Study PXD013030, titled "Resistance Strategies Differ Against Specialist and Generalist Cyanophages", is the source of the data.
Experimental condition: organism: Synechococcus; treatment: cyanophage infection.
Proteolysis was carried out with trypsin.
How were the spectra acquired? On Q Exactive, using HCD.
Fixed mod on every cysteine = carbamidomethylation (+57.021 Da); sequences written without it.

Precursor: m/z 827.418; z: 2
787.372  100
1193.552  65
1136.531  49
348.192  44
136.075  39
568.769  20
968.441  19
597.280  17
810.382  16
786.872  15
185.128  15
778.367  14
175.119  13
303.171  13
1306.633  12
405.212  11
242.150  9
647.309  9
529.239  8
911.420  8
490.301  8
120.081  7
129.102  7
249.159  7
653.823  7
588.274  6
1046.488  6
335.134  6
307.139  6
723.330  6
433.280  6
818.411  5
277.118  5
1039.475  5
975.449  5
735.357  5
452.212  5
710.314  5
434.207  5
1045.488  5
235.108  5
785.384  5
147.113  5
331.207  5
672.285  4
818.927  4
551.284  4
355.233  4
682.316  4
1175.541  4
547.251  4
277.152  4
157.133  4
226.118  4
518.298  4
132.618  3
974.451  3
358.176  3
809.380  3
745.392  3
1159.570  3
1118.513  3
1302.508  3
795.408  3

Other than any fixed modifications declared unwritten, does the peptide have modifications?
No, there is none to report.

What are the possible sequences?
IAYLGPAGTYGEQASR [secure, 99%]

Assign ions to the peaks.
175.119: y1
647.309: y6
911.420: y8
968.441: y9
1039.475: y10
1136.531: y11
568.769: y11++
1193.552: y12
597.280: y12++
1306.633: y13
653.823: y13++
735.357: y14++
185.128: b2
348.192: b3
518.298: b5
1118.513: y11-H2O
1175.541: y12-H2O
588.274: y12-H2O++
157.133: a2
490.301: a5
818.411: parent-H2O++
226.118: int GPA
235.108: int AY
249.159: int YL-CO
277.152: int YL
405.212: int AYLG
547.251: int PAGTYG
136.075: imm Y

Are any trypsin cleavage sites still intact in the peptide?
It has none.